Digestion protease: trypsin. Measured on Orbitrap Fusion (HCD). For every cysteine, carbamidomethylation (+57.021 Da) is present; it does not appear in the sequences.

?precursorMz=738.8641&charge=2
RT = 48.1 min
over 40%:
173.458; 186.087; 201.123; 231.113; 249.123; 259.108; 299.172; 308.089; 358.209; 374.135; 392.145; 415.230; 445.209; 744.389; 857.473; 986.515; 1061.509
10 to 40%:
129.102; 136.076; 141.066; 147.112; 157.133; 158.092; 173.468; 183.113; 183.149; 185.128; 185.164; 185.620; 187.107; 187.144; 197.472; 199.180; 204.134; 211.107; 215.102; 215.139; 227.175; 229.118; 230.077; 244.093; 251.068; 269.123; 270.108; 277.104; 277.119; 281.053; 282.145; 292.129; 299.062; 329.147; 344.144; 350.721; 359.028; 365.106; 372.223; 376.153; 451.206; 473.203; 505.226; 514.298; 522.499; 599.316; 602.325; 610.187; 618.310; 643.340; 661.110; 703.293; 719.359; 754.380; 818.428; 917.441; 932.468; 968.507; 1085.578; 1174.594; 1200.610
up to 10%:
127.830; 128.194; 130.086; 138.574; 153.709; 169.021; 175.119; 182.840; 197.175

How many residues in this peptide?
Residue count: 13.

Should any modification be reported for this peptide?
Modifications to report: none.

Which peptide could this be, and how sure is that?
EFDVELTEVGPNK - 0.99

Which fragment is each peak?
129.102  y(1)-H2O
130.086  y(1)-NH3
147.112  y(1)
249.123  a(2)
259.108  b(2)-H2O
269.123  internal-GPN
277.119  b(2)
344.144  internal-DVE
358.209  y(3)
374.135  b(3)-H2O
392.145  b(3)
415.230  y(4)
473.203  b(4)-H2O
514.298  y(5)
643.340  y(6)
744.389  y(7)
857.473  y(8)
968.507  y(9)-H2O
986.515  y(9)
1085.578  y(10)
1200.610  y(11)

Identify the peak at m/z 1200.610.
m/z 1200.610 corresponds to y(11), i.e. the last 11 residues (DVELTEVGPNK), charge 1+.

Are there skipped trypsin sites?
No.

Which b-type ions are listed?
b2 and b3.